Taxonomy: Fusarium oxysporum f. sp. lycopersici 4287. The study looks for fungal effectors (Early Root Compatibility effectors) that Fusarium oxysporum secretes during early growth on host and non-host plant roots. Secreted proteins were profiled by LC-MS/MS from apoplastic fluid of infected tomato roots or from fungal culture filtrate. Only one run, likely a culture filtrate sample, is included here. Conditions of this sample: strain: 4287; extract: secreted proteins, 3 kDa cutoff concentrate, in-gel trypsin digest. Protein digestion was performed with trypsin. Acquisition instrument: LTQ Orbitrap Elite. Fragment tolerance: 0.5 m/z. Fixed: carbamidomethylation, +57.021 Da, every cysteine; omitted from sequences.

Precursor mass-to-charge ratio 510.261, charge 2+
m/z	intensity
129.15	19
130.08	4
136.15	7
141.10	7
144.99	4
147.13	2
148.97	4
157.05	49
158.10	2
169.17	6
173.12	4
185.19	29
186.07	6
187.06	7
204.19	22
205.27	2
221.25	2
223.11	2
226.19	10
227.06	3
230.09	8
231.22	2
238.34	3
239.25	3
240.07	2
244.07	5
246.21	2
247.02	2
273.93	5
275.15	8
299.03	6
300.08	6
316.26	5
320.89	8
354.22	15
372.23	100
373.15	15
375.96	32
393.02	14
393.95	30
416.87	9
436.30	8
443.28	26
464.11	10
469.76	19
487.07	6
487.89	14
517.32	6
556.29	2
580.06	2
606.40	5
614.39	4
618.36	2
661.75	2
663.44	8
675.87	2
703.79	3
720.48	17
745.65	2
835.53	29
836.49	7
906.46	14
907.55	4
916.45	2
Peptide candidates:
  LADGGYAPAGK, 99%
Modified residues: none | Molecular formula: C45H70N12O15 | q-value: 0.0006 | Measured neutral mass: 1018.507 Da
Assigned peaks:
| m/z | ion |
|---|---|
| 129.15 | y1-18 |
| 136.15 | Y immonium |
| 147.13 | y1 |
| 157.05 | a2 |
| 185.19 | b2 |
| 187.06 | y2-17 |
| 204.19 | y2 |
| 275.15 | y3 |
| 354.22 | y4-18 |
| 372.23 | y4 |
| 373.15 | y4+i |
| 443.28 | y5 |
| 606.40 | y6 |
| 663.44 | y7 |
| 720.48 | y8 |
| 835.53 | y9 |
| 836.49 | y9+i |
| 906.46 | y10 |
| 907.55 | y10+i |